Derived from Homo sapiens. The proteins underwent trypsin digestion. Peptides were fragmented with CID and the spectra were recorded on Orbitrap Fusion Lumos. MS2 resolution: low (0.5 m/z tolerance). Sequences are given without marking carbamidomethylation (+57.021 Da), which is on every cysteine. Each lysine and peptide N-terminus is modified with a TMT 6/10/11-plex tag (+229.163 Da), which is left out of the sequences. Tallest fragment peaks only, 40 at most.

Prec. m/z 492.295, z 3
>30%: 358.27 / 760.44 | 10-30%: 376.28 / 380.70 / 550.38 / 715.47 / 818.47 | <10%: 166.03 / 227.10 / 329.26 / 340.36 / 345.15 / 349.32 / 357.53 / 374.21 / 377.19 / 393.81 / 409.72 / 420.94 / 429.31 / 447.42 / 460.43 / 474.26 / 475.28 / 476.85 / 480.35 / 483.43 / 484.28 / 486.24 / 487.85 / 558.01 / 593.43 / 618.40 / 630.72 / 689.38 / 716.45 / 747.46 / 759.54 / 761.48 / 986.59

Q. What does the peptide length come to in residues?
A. 10 residues in total.

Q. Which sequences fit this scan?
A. TVMGAAPELK
How sure: 99%

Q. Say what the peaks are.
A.
345.15: b_5^2
358.27: y_1-H2O or y_4^2
376.28: y_1
377.19: y_1 iso1
380.70: b_6^2
393.81: y_5^2
550.38: b_9^2
689.38: b_5
715.47: y_4
716.45: y_4 iso1
760.44: b_6
761.48: b_6 iso1
986.59: b_8

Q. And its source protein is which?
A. HEAT repeat-containing protein 5B (HEATR5B, Q9P2D3), residues 2023 to 2032.